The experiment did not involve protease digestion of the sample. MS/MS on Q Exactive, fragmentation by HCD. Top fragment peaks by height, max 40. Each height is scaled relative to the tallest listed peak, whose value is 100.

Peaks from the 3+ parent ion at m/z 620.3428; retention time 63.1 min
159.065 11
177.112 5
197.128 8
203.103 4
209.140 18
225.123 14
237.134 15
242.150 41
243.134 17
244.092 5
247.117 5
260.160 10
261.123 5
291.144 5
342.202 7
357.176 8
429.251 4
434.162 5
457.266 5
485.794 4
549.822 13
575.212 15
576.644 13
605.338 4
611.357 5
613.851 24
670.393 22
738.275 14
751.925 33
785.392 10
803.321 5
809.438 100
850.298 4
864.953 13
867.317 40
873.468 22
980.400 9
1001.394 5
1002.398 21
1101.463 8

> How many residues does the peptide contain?
Peptide length = 16 residues.

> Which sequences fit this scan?
IQDYLQQLTGARTVPR, probability 99%

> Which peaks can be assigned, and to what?
197.128 int(VP); 225.123 b2-NH3; 242.150 b2; 244.092 int(QD); 357.176 b3; 429.251 y8++; 485.794 y9++; 549.822 y10++; 605.338 y11-NH3++; 611.357 y5-NH3; 613.851 y11++; 670.393 y12++; 751.925 y13++; 809.438 y14++; 864.953 y15-NH3++; 873.468 y15++

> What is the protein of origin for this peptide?
Glutaredoxin-1 (GLRX, P35754), residues 57 to 72.

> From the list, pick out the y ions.
y8, y9, y10, y11, y12, y13, y14 and y15.

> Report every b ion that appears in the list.
b2 and b3.

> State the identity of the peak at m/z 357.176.
The ion b3 accounts for m/z 357.176: the first 3 residues (IQD), charge 1+.